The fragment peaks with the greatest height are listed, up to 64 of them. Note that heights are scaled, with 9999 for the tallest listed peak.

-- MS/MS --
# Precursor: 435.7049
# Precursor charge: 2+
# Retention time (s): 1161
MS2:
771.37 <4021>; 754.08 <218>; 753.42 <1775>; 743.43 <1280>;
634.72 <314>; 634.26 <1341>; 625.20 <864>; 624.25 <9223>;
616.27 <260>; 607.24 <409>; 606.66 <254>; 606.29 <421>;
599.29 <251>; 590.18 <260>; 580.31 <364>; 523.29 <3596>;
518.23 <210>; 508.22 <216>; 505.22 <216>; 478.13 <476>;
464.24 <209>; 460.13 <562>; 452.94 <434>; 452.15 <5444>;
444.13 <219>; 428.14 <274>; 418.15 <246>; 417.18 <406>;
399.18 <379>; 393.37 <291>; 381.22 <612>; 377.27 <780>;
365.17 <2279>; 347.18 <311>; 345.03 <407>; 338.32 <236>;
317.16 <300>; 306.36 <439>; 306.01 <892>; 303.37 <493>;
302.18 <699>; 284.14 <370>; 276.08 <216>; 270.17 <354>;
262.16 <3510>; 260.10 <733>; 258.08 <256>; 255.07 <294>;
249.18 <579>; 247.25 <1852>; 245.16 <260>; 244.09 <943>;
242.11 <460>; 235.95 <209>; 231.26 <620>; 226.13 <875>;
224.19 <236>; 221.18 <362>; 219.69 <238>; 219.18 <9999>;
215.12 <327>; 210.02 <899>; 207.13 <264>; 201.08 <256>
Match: VFTASCDK (0.99)
PTMs: none | Molecular formula: C37H59N9O13S | Calculated mass: 869.3953 Da | Bond coverage: 6 of 7 | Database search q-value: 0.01 | Protein match: mRNA export factor RAE1 (RAE1, P78406) | Protein positions: 101-108 | Taxon: Homo sapiens | Observed mass: 869.395 Da
Peak labels: 219.18 a2 | 244.09 y2-H2O | 247.25 b2 | 262.16 y2 | 347.18 y3-H2O | 365.17 y3 | 452.15 y4 | 505.22 y5-H2O | 523.29 y5 | 606.29 y6-H2O | 624.25 y6 | 625.20 y6 isotope | 753.42 y7-H2O | 771.37 y7

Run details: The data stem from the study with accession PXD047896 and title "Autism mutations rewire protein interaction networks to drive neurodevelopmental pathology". The sample was taken from Homo sapiens. Protease for the digest: trypsin. The fragments were produced by HCD. Low-resolution MS/MS; allow 0.5 m/z on fragment masses.